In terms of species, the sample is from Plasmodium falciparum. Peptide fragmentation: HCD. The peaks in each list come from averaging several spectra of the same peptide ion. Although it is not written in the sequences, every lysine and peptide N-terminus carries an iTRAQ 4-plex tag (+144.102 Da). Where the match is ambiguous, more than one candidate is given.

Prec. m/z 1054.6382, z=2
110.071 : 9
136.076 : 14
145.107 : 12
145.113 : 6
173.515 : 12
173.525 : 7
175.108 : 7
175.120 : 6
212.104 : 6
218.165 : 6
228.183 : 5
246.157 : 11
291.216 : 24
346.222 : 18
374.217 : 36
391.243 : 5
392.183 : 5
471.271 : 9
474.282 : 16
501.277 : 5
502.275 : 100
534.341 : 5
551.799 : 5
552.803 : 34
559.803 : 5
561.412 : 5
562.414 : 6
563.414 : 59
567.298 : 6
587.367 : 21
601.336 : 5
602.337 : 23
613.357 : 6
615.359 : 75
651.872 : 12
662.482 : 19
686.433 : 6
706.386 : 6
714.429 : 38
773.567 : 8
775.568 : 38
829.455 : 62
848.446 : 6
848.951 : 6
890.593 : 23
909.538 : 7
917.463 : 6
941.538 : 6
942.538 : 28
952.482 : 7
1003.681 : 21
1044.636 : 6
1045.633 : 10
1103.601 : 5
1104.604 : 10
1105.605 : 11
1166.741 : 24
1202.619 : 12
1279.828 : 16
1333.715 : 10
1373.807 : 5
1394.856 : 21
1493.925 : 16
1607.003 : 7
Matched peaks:
- 136.076: Imm-Y
- 145.107: whole tag
- 218.165: a1
- 246.157: b1
- 291.216: y1
- 346.222: a3
- 374.217: b3
- 392.183: internal DLY
- 474.282: a4
- 502.275: b4
- 563.414: y2
- 587.367: a5
- 615.359: b5
- 662.482: y3
- 686.433: a6
- 714.429: b6
- 775.568: y4
- 829.455: b7
- 890.593: y5
- 909.538: b14^2
- 942.538: b8
- 1003.681: y6
- 1045.633: precursor-H2O^2
- 1105.605: b9
- 1166.741: y7
- 1279.828: y8
- 1333.715: b11
- 1394.856: y9
- 1493.925: y10
- 1607.003: y11
Call: TGAQLVDLYIDLVKK
Assignment confidence: 99%
Not ruled out: none
Chemical formula: C89[13C]9H166N21[15N]3O26
Theoretical neutral mass: 2107.2618 Da
Bond coverage: 13 of 14
Protein's organism: Plasmodium falciparum
Stretches of unproven order: G2-A3